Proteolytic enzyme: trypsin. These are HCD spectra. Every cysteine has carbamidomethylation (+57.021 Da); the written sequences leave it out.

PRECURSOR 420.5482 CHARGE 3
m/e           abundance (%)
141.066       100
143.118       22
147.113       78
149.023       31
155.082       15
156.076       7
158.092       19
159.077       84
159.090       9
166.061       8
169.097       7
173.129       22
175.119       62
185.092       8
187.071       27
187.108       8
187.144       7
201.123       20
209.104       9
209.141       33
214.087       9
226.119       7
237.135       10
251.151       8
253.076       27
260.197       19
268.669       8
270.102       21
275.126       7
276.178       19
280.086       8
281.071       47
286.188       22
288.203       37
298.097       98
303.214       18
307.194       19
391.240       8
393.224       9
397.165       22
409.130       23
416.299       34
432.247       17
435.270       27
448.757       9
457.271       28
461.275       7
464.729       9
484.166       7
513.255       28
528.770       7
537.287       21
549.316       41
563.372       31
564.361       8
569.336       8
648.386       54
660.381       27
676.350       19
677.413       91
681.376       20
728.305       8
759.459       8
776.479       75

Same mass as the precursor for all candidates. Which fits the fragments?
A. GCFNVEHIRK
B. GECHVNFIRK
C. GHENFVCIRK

Option: B; peptide: GECHVNFIRK. How many b and y ions does each candidate match? 4 for A, 10 for B and 3 for C.

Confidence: confident, 99%
Peaks accounted for: 677.413: y5 | 159.077: a2 | 147.113: y1 | 776.479: y6 | 416.299: y3 | 563.372: y4 | 457.271: y7^2 | 187.071: b2 | 660.381: y5-NH3 | 286.188: y2-NH3 | 397.165: internal-CHV | 537.287: y8^2 | 303.214: y2 | 448.757: y7-NH3^2 | 759.459: y6-NH3 | 528.770: y8-NH3^2 | 484.166: b4